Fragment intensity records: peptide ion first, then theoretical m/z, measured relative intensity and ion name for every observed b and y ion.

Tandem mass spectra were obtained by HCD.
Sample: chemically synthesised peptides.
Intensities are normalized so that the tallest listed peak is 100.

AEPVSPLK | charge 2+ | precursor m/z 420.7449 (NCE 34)
147.113 38 y1
201.087 46 b2
260.197 14 y2
320.705 69 y6++
357.250 94 y3
444.282 100 y4
543.350 37 y5
640.403 89 y6

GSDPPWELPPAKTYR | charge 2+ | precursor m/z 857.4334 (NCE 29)
175.119 2 y1
260.088 2 b3
357.140 4 b4
439.230 2 y3
454.193 2 b5
630.840 2 y10++
640.273 2 b6
679.367 9 y11++
727.893 100 y12++
735.415 3 y6
769.315 8 b7
785.407 2 y13++
832.468 46 y7
882.399 14 b8
945.552 15 y8
1074.594 9 y9
1260.674 3 y10
1357.726 8 y11

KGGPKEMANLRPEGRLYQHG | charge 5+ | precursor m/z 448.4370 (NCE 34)
186.124 6 b2
213.098 61 y2
243.145 14 b3
299.171 8 b6++
340.198 28 b4
352.846 3 y9+++
364.692 6 b7++
387.206 6 y6++
404.879 3 y10+++
415.717 50 y7++
427.236 3 b12+++
442.574 14 y11+++
468.293 17 b5
470.250 11 b13+++
480.238 3 y8++
480.588 22 y12+++
489.258 3 b14+++
504.267 78 y13+++
513.774 6 b10++
528.765 100 y9++
547.947 78 y14+++
590.962 44 y15+++
597.336 11 b6
606.815 8 y10++
617.304 6 y5
633.340 39 b17+++
633.660 50 y16+++
663.357 6 y11++
704.872 6 b13++
720.379 14 y12++
755.897 33 y13++
821.418 14 y14++
885.939 8 y15++
1056.522 3 y9

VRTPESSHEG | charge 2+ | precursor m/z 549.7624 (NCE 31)
205.082 4 y2
256.177 4 b2
342.141 16 y3
357.224 3 b3
429.173 3 y4
447.725 72 b8++
512.246 100 b9++
516.205 5 y5
583.320 8 b5
670.352 7 b6
742.300 6 y7
757.384 44 b7
843.348 6 y8
894.443 17 b8

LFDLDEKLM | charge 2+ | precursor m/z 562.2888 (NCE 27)
150.058 22 y1
261.160 43 b2
263.142 7 y2
376.187 31 b3
391.237 6 y3
505.747 6 y8++
520.280 12 y4
635.307 26 y5
748.391 22 y6
861.435 10 b7
863.418 100 y7
974.519 17 b8
1010.486 28 y8

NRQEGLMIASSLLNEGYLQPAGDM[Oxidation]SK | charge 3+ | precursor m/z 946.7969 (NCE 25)
147.113 2 y1
234.145 2 y2
361.163 2 y7++
381.180 4 y3
399.210 1 b3
471.745 6 b8++
496.207 2 y4
507.263 9 b9++
528.253 2 b4
550.779 2 b10++
553.229 9 y5
594.296 2 b11++
624.266 3 y6
650.838 4 b12++
698.358 6 b6
707.380 5 b13++
713.319 3 y13++
721.319 100 y7
764.401 3 b14++
769.861 2 y14++
828.922 15 b15++
829.398 17 b7
849.377 17 y8
857.433 9 b16++
938.965 10 b17++
942.483 15 b8
962.461 17 y9
995.507 8 b18++
1013.520 10 b9
1059.536 11 b19++
1100.552 4 b10
1125.525 6 y10
1143.581 1 b21++
1182.546 18 y11
1187.584 5 b11
1300.668 8 b12
1311.589 6 y12
1413.752 7 b13
1425.631 11 y13
1527.795 2 b14
1538.716 4 y14

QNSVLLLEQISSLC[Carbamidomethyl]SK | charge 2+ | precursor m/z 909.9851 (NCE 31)
147.113 8 y1
234.145 16 y2
243.109 38 b2
330.141 26 b3
394.175 60 y3
429.209 28 b4
507.260 20 y4
542.293 18 b5
594.292 34 y5
639.342 11 y11++
655.377 13 b6
681.324 64 y6
794.408 32 y7
897.504 3 b8
922.466 35 y8
1025.563 3 b9
1051.509 94 y9
1138.647 2 b10
1164.593 100 y10
1277.677 77 y11
1390.761 57 y12
1489.829 9 y13
1576.861 12 y14

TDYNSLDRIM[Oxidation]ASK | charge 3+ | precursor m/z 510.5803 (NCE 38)
147.113 79 y1
217.082 100 b2
234.145 69 y2
305.182 33 y3
361.205 10 y6++
380.145 4 b3
418.718 8 y7++
452.217 10 y4
475.260 10 y8++
518.776 28 y9++
565.301 3 y5
575.798 29 y10++
657.330 16 y11++
714.843 7 y12++
721.403 9 y6
836.429 14 y7
949.514 11 y8
1036.546 13 y9
1150.589 7 y10

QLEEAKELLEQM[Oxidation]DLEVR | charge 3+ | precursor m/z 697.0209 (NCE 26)
175.119 21 y1
242.150 18 b2
274.187 32 y2
389.692 9 y6++
403.230 29 y3
453.721 18 y7++
516.314 24 y4
518.242 12 y8++
574.784 12 y9++
592.314 6 b10++
631.341 44 y5
759.895 12 y12++
778.376 50 y6
795.414 21 y13++
828.410 3 b7
859.935 21 y14++
906.435 41 y7
908.438 3 b15++
924.456 100 y15++
941.494 9 b8
980.998 12 y16++
1035.478 32 y8
1054.578 6 b9
1148.562 15 y9
1183.620 6 b10

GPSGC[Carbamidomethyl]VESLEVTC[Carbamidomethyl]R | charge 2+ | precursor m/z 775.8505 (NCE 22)
155.081 16 b2
175.119 13 y1
242.114 22 b3
299.135 10 b4
335.150 20 y2
436.197 75 y3
459.166 32 b5
535.266 46 y4
558.234 68 b6
626.787 5 y10++
655.297 6 y11++
664.308 63 y5
687.277 44 b7
698.813 9 y12++
747.340 22 y13++
774.309 17 b8
777.392 35 y6
864.424 82 y7
887.393 25 b9
993.467 100 y8
1016.435 24 b10
1092.535 51 y9
1115.504 34 b11
1216.551 6 b12
1252.566 15 y10
1309.588 21 y11
1376.582 3 b13
1396.620 20 y12

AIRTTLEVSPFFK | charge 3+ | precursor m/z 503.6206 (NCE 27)
147.113 5 y1
185.128 3 b2
269.655 18 y4++
272.166 5 b5++
294.181 16 y2
313.171 17 y5++
328.708 4 b6++
341.230 3 b3
362.705 6 y6++
393.229 15 b7++
441.250 10 y3
442.764 4 b8++
486.280 6 b9++
538.302 78 y4
543.325 54 b5
625.334 80 y5
656.409 60 b6
662.867 13 y11++
719.409 4 y12++
724.403 68 y6
785.452 100 b7
853.445 46 y7
884.520 13 b8
966.529 2 y8
971.552 4 b9

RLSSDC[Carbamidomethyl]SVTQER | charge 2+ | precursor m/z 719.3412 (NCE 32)
175.119 60 y1
270.192 3 b2
304.162 4 y2
357.224 2 b3
432.220 4 y3
444.257 3 b4
453.211 2 b8++
503.735 5 b9++
533.268 6 y4
559.283 100 b5
632.336 4 y5
641.291 2 y11++
806.346 11 b7
879.399 71 y7
905.415 23 b8
994.426 5 y8
1006.462 12 b9
1081.458 4 y9
1134.521 8 b10
1168.490 13 y10
1263.563 24 b11
1281.574 18 y11

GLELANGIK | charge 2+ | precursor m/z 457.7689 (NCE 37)
147.113 42 y1
171.113 100 b2
260.197 15 y2
300.155 19 b3
317.218 45 y3
413.239 2 b4
431.261 43 y4
502.298 80 y5
615.382 59 y6
744.425 57 y7

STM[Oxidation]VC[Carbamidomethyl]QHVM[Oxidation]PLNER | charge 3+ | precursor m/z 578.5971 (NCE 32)
175.119 16 y1
189.087 29 b2
304.162 2 y2
314.674 4 y5++
336.122 15 b3
418.204 12 y3
435.191 2 b4
437.726 5 y7++
506.256 28 y8++
531.289 4 y4
570.285 11 y9++
628.341 100 y5
650.300 75 y10++
699.834 82 y11++
773.352 45 y12++
775.377 44 y6
874.445 26 y7
1011.504 12 y8
1139.563 4 y9
1299.593 1 y10